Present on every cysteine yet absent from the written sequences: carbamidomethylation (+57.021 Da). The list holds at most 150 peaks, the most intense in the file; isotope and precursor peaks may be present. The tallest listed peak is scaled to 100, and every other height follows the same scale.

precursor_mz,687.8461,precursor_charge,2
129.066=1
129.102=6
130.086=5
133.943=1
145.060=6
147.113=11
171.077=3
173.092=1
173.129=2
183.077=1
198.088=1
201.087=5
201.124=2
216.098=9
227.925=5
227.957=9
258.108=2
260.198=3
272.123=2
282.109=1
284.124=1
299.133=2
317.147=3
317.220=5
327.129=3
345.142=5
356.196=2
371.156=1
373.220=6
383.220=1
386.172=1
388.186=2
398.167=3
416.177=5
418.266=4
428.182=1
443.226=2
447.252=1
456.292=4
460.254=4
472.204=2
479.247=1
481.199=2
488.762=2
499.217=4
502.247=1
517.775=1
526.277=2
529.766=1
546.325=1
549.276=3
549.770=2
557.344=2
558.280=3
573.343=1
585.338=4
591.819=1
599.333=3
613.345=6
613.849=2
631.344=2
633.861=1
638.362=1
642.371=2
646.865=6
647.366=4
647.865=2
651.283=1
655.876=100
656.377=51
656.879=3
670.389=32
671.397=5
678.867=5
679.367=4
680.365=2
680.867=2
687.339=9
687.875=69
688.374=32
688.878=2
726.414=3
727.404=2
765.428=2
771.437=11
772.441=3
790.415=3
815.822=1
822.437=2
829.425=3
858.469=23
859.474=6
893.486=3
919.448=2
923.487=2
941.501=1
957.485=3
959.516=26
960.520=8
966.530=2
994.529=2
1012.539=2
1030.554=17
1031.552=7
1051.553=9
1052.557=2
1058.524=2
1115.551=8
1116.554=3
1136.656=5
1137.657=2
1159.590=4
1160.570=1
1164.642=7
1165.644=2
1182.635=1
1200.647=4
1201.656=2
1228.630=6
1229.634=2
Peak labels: y3 +PTR at 373.220 | y4 +S at 460.254 | y6 +PL at 670.389 | y7 +T at 771.437 | y8 +S at 858.469 | y9 +T at 959.516 | y10 +A at 1030.554 | y11 +Q[Deamidated] at 1159.590 | b2 +SG at 145.060 | b3 +A at 216.098 | b4 +Q[Deamidated] at 345.142 | b5 +A at 416.177 | y3-NH3 at 356.196 | y4-NH3 at 443.226 | y9-H2O at 941.501 | y10-H2O at 1012.539 | b3-H2O at 198.088 | b4-H2O at 327.129 | b5-H2O at 398.167 | b6-H2O at 499.217 | a4 at 317.147 | a5 at 388.186 | int GAQ[Deamidated] at 258.108 | int AQ[Deamidated]A at 272.123 | y6+i at 671.397 | y7+i at 772.441 | y8+i at 859.474 | y9+i at 960.520 | y10+i at 1031.552
Candidate sequences:
  SGAQ[Deamidated]ATSTPLSPTR	firm
Elemental formula: C56H95N17O23 | Theoretical neutral mass: 1373.6787 Da | Explained intensity: 29% | Bonds covered: 9 of 13 | Source protein: Prelamin-A/C (Lmna, A0A0A7HUF5) | Position in protein: 12-25 | Order not shown by the fragments: S1-G2, P9-L10, P12-R14

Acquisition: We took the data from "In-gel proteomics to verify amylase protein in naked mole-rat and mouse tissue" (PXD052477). Species in the dataset: Mus musculus and Heterocephalus glaber. Conditions of this sample: extract: in-gel tryptic digest. The protease used was trypsin. Instrument: Orbitrap Exploris 480; fragmentation: HCD.